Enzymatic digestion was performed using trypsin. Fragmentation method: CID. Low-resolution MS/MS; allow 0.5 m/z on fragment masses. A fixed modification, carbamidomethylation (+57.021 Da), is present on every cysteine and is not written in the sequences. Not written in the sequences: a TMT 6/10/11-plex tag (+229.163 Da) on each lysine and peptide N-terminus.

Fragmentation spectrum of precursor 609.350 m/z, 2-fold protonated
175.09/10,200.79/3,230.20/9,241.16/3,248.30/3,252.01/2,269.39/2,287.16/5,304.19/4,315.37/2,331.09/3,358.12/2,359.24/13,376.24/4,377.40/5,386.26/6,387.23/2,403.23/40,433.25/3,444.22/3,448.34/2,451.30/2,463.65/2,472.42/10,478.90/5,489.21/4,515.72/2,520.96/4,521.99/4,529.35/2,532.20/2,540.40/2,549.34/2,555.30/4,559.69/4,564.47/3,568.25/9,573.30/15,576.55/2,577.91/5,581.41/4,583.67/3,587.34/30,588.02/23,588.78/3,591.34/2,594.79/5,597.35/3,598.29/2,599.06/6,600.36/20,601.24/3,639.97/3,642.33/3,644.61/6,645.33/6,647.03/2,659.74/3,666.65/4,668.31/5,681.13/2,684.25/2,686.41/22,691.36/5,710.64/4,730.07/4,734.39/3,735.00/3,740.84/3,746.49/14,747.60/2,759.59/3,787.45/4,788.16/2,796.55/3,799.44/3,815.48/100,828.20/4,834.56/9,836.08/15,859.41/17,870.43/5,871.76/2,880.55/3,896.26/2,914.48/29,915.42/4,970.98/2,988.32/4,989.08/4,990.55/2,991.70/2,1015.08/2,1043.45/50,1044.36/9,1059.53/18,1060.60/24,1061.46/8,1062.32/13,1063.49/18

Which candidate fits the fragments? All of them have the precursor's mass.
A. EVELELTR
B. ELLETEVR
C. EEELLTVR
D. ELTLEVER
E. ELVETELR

D

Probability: 0.99
Fragment assignments:
175.09 → y1
287.16 → y2-17
304.19 → y2
359.24 → b1
403.23 → y3
444.22 → a2
472.42 → b2
532.20 → y4
555.30 → b3-18
573.30 → b3
600.36 → precursor-18^2
645.33 → y5
668.31 → b4-18
686.41 → b4
746.49 → y6
747.60 → y6+i
787.45 → a5
815.48 → b5
859.41 → y7
914.48 → b6
915.42 → b6+i
1043.45 → b7
1044.36 → b7+i